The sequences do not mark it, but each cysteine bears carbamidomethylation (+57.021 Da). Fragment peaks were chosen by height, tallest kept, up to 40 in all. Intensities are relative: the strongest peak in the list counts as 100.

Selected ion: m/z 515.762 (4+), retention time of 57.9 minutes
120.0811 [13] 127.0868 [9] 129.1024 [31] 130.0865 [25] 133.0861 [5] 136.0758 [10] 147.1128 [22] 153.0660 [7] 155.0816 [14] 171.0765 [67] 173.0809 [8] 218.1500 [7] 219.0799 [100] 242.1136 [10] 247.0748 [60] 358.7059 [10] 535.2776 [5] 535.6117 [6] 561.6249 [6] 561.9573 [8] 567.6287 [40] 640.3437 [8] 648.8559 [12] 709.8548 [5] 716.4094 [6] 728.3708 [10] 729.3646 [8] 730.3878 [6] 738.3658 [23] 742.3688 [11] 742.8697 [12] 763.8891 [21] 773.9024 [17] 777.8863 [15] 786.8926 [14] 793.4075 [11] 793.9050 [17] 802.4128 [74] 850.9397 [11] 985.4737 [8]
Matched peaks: 147.1128 -> y1 | 218.1500 -> y2 | 716.4094 -> y7 | 358.7059 -> y7++ | 648.8559 -> y12++ | 730.3878 -> y13++ | 773.9024 -> y14++ | 802.4128 -> y15++ | 535.2776 -> y15+++ | 850.9397 -> y16++ | 567.6287 -> y16+++ | 247.0748 -> b2 | 129.1024 -> y1-H2O | 130.0865 -> y1-NH3 | 640.3437 -> y12-NH3++ | 793.4075 -> y15-H2O++ | 793.9050 -> y15-NH3++ | 219.0799 -> a2 | 127.0868 -> PG-CO internal | 155.0816 -> PG internal | 242.1136 -> PGS internal | 136.0758 -> imm. Y | 535.6117 -> y15+++ 13C
Possible identities:
  DMLPGSYPRTPEERAAAAK	99%
Modifications: none | Chemical formula: C88H142N26O29S | Intensity explained: 68% | Bonds covered: 9 of 18 | Order not fixed by the main ion series: D1-M2, P8-E12, E13-A17

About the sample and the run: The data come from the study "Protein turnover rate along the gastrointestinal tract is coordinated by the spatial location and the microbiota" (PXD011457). The biological material was derived from Mus musculus. The sample: fraction: SAX fraction pH 11. Enzyme used for proteolysis: trypsin. The data were collected using HCD fragmentation.